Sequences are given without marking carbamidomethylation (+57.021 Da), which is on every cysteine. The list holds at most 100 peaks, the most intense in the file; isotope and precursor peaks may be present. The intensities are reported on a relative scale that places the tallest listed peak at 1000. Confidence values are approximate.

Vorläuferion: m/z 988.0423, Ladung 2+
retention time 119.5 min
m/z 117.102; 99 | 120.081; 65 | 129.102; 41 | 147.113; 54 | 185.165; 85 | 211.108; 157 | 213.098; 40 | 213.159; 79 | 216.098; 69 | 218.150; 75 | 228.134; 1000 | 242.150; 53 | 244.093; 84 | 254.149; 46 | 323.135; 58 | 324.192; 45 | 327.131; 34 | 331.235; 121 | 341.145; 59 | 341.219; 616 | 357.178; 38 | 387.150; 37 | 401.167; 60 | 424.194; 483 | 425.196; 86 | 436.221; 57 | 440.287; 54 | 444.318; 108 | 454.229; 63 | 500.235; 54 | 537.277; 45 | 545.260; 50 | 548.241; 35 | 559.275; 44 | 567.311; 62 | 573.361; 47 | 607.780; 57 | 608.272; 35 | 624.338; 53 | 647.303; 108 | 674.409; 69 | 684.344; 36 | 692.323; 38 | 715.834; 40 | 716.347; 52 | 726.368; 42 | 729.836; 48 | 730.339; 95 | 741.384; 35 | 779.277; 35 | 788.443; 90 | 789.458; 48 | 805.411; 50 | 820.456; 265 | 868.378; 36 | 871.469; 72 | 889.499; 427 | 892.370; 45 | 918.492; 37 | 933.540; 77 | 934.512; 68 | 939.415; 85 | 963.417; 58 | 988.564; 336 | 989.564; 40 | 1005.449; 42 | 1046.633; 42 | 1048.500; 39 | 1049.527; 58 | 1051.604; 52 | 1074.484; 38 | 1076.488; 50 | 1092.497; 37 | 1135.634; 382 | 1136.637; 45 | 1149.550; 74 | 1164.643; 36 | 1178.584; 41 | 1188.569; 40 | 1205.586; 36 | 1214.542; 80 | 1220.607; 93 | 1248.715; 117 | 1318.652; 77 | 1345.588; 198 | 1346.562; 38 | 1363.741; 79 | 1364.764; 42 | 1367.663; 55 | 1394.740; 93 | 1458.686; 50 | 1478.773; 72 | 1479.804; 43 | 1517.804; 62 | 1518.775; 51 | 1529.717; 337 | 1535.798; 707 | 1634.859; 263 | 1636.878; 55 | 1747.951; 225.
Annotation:
147.113  y1 +K
218.150  y2 +A
331.235  y3 +L
444.318  y4 +I
573.361  y5 +E
674.409  y6 +T
788.443  y7 +N
889.499  y8 +T
1135.634  y10 +FV
1248.715  y11 +L
1363.741  y12 +D
1478.773  y13 +D
1535.798  y14 +G
1634.859  y15 +V
1747.951  y16 +L
228.134  b2 +VQ
341.219  b3 +L
440.287  b4 +V
129.102  y1-H2O
1518.775  y14-NH3
211.108  b2-NH3
324.192  b3-NH3
185.165  int(LV-CO)
213.159  int(LV)
216.098  int(TN)
242.150  int(QL)
387.150  int(VGDD)
401.167  int(GDDL)
120.081  immonium F
1136.637  y10+i
Proposed sequence: VQLVGDDLFVTNTEILAK (almost certain)
Modifications: none; Calculated mass: 1974.0674 Da; Mass error: +1.4 ppm; Share of listed intensity explained: 51%; Bonds covered: 15 of 17; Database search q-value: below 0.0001; Observed mass: 1974.070 Da; Stretches of unproven order: V1-Q2, F9-V10

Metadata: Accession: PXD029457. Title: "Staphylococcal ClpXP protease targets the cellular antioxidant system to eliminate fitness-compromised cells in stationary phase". The material is from Staphylococcus aureus. The study asks how Staphylococcus aureus maintains population fitness in stationary phase after growth with excess glucose, proposing that acetate-induced protein damage triggers ClpXP-dependent cell death by degrading antioxidant capacity. Proteomes of a clpP mutant and wild type were compared in stationary phase, with three biological replicates per group. Digestion protease: trypsin. The instrument in this experiment was Orbitrap Fusion Lumos.